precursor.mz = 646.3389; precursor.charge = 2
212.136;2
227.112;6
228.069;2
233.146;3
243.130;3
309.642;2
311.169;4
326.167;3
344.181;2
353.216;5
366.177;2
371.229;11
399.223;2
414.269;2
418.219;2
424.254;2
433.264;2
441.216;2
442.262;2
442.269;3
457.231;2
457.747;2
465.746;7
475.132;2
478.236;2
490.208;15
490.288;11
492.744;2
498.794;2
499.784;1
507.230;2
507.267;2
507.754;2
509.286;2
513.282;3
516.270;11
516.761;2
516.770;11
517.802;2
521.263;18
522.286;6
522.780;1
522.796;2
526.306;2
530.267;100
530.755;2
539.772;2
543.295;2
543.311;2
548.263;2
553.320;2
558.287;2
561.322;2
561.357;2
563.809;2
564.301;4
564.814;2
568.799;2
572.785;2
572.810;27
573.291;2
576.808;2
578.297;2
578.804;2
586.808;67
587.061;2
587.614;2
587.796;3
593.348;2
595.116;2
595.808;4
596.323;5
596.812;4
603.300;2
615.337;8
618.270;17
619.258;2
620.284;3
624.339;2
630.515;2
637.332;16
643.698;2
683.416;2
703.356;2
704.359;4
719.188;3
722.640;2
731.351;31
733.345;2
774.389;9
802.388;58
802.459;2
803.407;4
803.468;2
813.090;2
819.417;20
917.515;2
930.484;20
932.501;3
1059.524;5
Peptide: SRMDQLAKELT, very high
Mods: none
Calculated monoisotopic mass: 1290.6602 Da
Matched intensity: 64%
Bond coverage: 7 of 10
Protein match: Chromogranin-A (Chga, P26339)
Location: 359-369
Neutral mass: 1290.663 Da
Stretches of unproven order: S1-D4
Fragment annotation: y4 (490.29), y5 (561.32), b4 (490.21), b5 (618.27), b6 (731.35), b6 2+ (366.18), b7 (802.39), b8 (930.48), b8 2+ (465.75), b9 (1059.52), b9 2+ (530.27), b10 2+ (586.81), y3-H2O (344.18), y5-H2O (543.31), b2-NH3 (227.11), b8-NH3 2+ (457.23), b9-H2O 2+ (521.26), b10-NH3 2+ (578.30), a6 (703.36), a7 (774.39), precursor-H2O 2+ (637.33), KEL-H2O internal (353.22), KEL internal (371.23), LAKE internal (442.27), b10-NH3 2+ isotope (578.80)

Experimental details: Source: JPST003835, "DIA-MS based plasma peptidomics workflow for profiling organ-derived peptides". The specimen is from Mus musculus. Recorded for this sample: material: pancreas; extract: endogenous peptide extract. Protease treatment was omitted before the peptides were measured. The peptides were measured on timsTOF HT.